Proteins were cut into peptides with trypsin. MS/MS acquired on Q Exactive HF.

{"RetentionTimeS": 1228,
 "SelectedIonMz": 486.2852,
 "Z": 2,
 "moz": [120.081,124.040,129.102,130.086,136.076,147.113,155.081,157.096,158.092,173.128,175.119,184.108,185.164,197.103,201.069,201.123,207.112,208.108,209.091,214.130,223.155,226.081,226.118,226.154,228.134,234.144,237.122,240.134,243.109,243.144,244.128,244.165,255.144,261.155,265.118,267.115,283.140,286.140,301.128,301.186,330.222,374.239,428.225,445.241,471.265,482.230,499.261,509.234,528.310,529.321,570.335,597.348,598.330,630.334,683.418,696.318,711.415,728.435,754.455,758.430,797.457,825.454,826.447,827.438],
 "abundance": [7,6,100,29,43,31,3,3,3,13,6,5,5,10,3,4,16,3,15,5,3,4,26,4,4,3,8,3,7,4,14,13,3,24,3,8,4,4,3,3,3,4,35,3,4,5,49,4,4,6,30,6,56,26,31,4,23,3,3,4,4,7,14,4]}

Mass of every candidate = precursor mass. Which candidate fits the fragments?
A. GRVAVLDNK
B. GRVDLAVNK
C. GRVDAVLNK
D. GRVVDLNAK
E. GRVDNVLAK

(C)
The matched b and y ions number 6 for A, 7 for B, 9 for C, 4 for D and 5 for E.

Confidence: near certain, 99%
What each peak is:
129.102	y1-H2O
130.086	y1-NH3
147.113	y1
197.103	b2-NH3
214.130	b2
243.144	y2-H2O
244.128	y2-NH3
261.155	y2
286.140	int(VDA)
374.239	y3
428.225	b4
471.265	a5
482.230	b5-NH3
499.261	b5
570.335	a6
598.330	b6
683.418	a7
711.415	b7
797.457	a8
825.454	b8